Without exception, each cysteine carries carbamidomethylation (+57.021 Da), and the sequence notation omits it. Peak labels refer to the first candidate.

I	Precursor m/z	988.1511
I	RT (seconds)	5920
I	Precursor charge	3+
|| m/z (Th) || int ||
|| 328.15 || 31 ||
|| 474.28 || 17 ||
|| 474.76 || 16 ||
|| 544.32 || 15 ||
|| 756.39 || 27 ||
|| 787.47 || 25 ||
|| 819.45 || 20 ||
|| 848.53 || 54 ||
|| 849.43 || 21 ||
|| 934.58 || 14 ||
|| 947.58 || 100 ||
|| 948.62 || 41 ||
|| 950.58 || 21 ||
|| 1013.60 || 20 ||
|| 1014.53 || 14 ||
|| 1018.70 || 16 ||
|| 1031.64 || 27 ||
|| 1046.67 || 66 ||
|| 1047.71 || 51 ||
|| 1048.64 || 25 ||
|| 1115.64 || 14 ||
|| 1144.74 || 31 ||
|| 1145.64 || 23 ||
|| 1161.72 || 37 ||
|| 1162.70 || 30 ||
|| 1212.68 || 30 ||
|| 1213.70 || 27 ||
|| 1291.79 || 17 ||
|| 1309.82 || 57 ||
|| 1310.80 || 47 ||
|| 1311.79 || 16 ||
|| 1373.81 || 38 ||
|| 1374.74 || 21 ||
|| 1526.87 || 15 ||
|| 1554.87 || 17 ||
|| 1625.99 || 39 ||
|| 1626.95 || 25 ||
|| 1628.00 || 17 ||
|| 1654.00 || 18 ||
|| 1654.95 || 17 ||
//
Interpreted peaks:
1115.64 y9
1212.68 y10
1309.82 y11
848.53 b7
947.58 b8
474.28 b8²⁺
1161.72 b10
1554.87 b13
1654.00 b14
1291.79 y11-H2O
544.32 b4-NH3
1144.74 b10-NH3
1526.87 a13
1018.70 y8 or a9
1046.67 b9 or b18²⁺
849.43 b7 M+1
948.62 b8 M+1
1145.64 b10-NH3 M+1
1162.70 b10 M+1
1213.70 y10 M+1
1310.80 y11 M+1
1654.95 b14 M+1
Ranking:
1. RPCFSSLVVDETYVPPPFSDDKFIF (90%)
Calculated monoisotopic mass: 2961.4259 Da; Error: +1.9 ppm; Matched intensity: 61%; Cleavages seen: 7 of 24; Observed mass: 2961.431 Da

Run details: The digest was prepared with trypsin. Method used for fragmentation: HCD. MS2 resolution: low (0.5 m/z tolerance).